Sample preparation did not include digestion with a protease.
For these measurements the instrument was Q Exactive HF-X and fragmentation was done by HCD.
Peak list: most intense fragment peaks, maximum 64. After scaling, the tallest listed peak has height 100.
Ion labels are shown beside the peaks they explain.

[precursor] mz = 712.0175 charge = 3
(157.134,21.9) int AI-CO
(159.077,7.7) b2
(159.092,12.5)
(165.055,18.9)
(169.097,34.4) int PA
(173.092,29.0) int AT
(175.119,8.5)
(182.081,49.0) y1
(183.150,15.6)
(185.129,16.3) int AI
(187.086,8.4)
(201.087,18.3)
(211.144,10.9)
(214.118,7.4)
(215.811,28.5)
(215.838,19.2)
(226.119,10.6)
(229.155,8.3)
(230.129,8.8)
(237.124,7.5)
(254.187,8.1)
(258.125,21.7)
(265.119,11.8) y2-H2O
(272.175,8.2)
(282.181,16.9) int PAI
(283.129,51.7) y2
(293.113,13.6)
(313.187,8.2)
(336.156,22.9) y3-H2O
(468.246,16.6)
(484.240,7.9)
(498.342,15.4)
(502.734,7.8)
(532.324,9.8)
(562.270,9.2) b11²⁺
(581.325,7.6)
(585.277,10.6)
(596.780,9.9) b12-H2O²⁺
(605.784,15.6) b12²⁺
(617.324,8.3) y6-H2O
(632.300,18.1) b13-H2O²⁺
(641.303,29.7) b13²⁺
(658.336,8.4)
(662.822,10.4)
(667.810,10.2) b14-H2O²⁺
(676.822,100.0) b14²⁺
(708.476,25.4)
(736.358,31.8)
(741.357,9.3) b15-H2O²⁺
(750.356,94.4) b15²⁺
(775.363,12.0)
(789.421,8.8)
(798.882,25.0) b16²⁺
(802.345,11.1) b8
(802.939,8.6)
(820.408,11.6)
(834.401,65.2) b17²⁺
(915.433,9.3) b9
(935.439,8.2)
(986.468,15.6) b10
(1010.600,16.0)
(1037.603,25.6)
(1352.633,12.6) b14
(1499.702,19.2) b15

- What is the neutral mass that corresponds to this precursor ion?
  In daltons, 2133.031, from (m/z − 1.00728) × 3.

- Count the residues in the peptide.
  21 residues in total.

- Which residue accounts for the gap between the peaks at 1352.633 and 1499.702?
  The match is phenylalanine (F): gap 147.069, residue mass 147.068.

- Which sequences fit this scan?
    ASSYNAHAIAHSAAFPAIATY [secure, 99%]

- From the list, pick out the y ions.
  y1 and y2.